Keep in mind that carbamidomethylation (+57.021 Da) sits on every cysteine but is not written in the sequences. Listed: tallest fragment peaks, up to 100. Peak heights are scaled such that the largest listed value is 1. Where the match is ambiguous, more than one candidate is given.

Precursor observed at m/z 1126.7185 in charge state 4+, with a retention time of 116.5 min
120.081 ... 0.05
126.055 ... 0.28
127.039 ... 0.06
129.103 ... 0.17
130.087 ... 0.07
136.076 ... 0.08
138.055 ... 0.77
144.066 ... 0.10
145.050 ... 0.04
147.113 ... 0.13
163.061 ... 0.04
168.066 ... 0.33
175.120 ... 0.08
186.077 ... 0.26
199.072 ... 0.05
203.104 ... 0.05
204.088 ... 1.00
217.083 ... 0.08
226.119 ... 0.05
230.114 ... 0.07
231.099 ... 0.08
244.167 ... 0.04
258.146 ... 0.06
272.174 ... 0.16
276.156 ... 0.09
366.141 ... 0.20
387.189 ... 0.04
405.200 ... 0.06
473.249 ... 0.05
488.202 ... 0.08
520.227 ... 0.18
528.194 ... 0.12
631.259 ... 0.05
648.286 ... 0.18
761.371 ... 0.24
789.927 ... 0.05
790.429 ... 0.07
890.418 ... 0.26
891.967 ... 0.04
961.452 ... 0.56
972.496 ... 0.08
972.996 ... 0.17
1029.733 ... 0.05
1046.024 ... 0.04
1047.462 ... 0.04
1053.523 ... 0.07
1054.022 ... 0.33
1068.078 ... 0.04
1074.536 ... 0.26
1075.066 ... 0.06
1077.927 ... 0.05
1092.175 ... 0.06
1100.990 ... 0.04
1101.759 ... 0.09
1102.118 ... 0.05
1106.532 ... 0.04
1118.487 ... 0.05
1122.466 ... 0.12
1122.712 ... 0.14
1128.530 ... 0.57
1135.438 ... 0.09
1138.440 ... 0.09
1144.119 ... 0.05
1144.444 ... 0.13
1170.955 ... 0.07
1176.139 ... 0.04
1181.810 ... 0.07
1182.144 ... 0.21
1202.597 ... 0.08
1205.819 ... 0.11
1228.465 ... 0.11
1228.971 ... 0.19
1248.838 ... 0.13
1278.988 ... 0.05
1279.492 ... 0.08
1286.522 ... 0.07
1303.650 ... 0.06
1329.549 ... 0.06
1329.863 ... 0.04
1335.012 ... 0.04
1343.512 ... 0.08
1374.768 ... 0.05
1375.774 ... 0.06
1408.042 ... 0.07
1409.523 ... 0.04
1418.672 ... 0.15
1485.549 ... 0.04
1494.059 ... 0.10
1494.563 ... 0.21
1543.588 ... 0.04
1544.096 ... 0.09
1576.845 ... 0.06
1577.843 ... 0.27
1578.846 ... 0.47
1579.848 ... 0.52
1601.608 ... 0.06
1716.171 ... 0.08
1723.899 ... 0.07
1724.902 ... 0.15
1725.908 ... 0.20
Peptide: KDDEPQTNDENEEHETNEDADTEEGDVDTQIAELQDEEK [near certain, 99%]
Mods: none
Formula: C178H271N49O88
Monoisotopic mass: 4502.8237 Da
Mass error: +4.7 ppm
Share of listed intensity explained: 37%
Bond coverage: 22 of 38
Peak annotations:
y1	147.113
y2	276.156
y3	405.200
y3++	203.104
y4	520.227
y5	648.286
y6	761.371
y7	890.418
y8	961.452
y9	1074.536
y10	1202.597
y11	1303.650
y12	1418.672
b4	488.202
b11	1286.522
b18++	1077.927
b19++	1135.438
b20++	1170.955
b21++	1228.465
b22++	1278.988
b23++	1343.512
b24++	1408.042
b26++	1494.059
b27++	1543.588
b30+++	1144.119
b31+++	1181.810
y1-H2O	129.103
y1-NH3	130.087
y2-H2O	258.146
y3-H2O	387.189
y5-NH3	631.259
b2-H2O	226.119
b23-NH3++	1335.012
b26-NH3++	1485.549
precursor-NH3++++	1122.466
precursor-NH3++++ isotope	1122.712
b30+++ isotope	1144.444
b31+++ isotope	1182.144
b21++ isotope	1228.971
b22++ isotope	1279.492
b26++ isotope	1494.563
b27++ isotope	1544.096

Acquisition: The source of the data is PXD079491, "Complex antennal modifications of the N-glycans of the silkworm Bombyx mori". Taxon: Bombyx mori. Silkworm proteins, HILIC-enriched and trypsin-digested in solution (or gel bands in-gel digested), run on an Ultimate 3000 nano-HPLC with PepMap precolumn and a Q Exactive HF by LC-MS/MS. Recorded for this sample: extract: HILIC glycopeptide enrichment, trypsin in-solution digest. Cleavage enzyme: trypsin. Peptides were fragmented with HCD and the spectra were recorded on Q Exactive HF.